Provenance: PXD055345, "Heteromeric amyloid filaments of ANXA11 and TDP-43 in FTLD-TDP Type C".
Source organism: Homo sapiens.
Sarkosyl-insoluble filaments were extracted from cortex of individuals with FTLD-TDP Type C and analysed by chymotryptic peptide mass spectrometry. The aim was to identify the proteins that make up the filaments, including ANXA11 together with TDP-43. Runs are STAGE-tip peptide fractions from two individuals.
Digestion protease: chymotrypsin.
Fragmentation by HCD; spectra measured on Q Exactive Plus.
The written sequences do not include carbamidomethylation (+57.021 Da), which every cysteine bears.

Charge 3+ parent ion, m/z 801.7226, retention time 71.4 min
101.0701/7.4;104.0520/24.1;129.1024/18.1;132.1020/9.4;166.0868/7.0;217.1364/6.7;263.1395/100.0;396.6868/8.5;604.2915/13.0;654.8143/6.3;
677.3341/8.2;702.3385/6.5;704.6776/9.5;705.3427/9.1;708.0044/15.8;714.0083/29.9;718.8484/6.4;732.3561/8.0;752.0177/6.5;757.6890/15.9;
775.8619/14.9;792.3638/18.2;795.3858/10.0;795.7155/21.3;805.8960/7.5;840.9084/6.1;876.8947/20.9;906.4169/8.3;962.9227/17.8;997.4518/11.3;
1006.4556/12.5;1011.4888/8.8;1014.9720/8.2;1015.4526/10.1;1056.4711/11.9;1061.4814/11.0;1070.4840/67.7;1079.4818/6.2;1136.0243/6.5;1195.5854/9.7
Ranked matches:
- SSSKRMN[Deamidated]TGEKTTMRDLSQML isolated at M+1, high
Mods: deamidation on N7
Molecular formula: C95H168N30O36S3
Monoisotopic mass: 2401.1400 Da
Share of listed intensity explained: 47%
Bonds covered: 9 of 20
Protein match: Syntaxin-binding protein 1 (STXBP1, P61764)
Residues: 311-331
Identified fragments: immonium Q 101.0701; immonium M 104.0520; y1 132.1020; y2 263.1395; b7++ 396.6868; b11++ 604.2915; b12++ 654.8143; b6 677.3341; b13++ 705.3427; b7 792.3638; precursor-H2O+++ 795.3858; precursor-NH3+++ 795.7155; y14++ 805.8960; b16++ 906.4169; b10-H2O 1061.4814; b10 1079.4818; b20++ 1136.0243; y10 1195.5854